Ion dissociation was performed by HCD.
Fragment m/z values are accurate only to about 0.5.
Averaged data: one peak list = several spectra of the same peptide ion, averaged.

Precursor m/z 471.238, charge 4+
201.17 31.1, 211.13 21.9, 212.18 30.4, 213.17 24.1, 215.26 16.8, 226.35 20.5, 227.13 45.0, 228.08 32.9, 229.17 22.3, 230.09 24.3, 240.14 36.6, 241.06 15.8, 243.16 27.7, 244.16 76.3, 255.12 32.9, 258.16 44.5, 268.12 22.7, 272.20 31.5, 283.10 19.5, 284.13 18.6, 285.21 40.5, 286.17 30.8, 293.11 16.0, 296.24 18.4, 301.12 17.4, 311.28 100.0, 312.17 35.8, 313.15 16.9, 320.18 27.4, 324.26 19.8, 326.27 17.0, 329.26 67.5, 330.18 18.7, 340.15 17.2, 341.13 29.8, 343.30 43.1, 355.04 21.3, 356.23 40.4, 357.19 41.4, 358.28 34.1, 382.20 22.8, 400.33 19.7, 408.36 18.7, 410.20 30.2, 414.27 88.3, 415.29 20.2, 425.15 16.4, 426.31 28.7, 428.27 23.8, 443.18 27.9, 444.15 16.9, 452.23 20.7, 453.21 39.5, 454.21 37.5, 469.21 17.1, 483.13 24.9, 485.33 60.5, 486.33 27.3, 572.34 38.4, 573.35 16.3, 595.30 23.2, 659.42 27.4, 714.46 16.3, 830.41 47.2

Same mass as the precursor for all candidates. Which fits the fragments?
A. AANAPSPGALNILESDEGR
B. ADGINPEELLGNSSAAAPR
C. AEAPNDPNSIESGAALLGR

Best fit: B
Matched b and y ions stand at 2 for A, 12 for B and 6 for C.

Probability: 0.99
Fragment assignments:
  243.16 y5++
  244.16 b3
  272.20 y2
  343.30 y3
  357.19 b4
  414.27 y4
  415.29 y4 isotope
  453.21 b5-H2O
  485.33 y5
  572.34 y6
  573.35 y6 isotope
  659.42 y7
  830.41 y9